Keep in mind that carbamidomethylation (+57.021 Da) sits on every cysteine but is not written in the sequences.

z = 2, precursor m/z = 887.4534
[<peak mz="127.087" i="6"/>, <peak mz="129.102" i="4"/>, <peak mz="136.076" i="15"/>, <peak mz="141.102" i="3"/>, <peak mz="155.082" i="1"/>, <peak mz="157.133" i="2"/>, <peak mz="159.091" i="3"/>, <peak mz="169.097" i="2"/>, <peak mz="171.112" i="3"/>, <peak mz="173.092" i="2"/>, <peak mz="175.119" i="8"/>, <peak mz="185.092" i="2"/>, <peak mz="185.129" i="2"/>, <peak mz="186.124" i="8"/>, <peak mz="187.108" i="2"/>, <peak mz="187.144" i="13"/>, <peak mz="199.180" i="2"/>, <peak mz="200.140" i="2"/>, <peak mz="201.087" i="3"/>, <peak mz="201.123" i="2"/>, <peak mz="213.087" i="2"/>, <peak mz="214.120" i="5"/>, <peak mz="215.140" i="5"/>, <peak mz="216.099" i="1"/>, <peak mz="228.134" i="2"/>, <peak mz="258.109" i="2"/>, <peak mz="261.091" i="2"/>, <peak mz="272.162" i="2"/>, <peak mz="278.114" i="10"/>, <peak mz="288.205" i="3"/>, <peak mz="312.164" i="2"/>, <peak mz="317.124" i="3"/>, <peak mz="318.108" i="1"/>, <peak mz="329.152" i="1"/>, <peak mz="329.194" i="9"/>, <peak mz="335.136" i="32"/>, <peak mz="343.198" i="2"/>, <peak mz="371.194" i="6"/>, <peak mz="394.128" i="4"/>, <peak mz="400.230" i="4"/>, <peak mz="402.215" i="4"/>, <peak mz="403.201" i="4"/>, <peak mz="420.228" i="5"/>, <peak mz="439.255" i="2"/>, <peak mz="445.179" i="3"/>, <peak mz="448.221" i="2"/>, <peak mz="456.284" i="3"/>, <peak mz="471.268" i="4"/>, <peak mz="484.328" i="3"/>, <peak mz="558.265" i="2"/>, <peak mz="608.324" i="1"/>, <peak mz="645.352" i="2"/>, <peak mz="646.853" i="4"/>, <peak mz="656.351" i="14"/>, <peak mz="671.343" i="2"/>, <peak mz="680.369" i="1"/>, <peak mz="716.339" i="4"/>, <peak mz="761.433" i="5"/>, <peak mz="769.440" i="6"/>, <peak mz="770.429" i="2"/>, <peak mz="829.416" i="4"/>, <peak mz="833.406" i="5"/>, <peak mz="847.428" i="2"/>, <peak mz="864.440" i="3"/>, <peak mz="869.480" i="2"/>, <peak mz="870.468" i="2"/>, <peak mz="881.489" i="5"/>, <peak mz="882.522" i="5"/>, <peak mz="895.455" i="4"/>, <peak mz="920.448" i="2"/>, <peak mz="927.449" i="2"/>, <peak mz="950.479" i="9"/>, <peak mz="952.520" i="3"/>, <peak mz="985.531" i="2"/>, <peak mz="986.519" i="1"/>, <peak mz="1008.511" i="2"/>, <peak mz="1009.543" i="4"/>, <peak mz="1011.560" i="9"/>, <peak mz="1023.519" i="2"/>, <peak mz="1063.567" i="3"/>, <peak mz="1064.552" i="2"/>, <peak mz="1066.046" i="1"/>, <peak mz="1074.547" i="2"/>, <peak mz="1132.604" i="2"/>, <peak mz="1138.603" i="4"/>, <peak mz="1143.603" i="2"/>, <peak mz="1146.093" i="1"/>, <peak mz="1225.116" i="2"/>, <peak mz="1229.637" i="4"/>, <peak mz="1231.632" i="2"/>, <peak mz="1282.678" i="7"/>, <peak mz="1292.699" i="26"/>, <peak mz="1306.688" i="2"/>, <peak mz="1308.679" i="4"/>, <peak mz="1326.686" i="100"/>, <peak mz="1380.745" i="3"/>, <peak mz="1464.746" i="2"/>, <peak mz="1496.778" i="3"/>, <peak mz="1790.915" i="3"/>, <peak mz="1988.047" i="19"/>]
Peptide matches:
* YNGLPSMEILGQAAPGR [near certain, 99%]
Formula: C77H124N22O24S; Monoisotopic mass: 1772.8880 Da; Precursor mass error: +2.4 ppm; Measured neutral mass: 1772.892 Da; Stretches of unproven order: Y1-N2, S6-M7, G11-Q12, P15-G16
Annotated peaks: y1 = 175.119, y3 = 329.194, y4 = 400.230, y5 = 471.268, y7 = 656.351, y8 = 769.440, y9 = 882.522, y10 = 1011.560, y12 = 1229.637, y13 = 1326.686, y15 = 1496.778, b2 = 278.114, b3 = 335.136, b4 = 448.221, y3-NH3 = 312.164, y13-H2O = 1308.679, b2-NH3 = 261.091, b3-H2O = 317.124, b3-NH3 = 318.108, a4 = 420.228, internal PG-CO = 127.087, internal AP-CO = 141.102, internal PG = 155.082, internal AP = 169.097, internal GL = 171.112, internal PS = 185.092, internal PSME = 445.179, internal PSMEI = 558.265, internal PSMEIL = 671.343, immonium Y = 136.076

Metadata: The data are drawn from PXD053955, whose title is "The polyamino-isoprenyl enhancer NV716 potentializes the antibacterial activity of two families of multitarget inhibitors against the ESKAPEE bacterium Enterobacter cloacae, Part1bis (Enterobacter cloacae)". The sample was obtained from Enterobacter cloacae. Conditions of this sample: strain: ATCC 23355; material: cell lysate; extract: streptavidin enrichment of click-labelled proteins. The proteins had been digested by trypsin. Mass spectrometer used: Q Exactive Plus. Note that fragments of known charge are reported as if singly charged.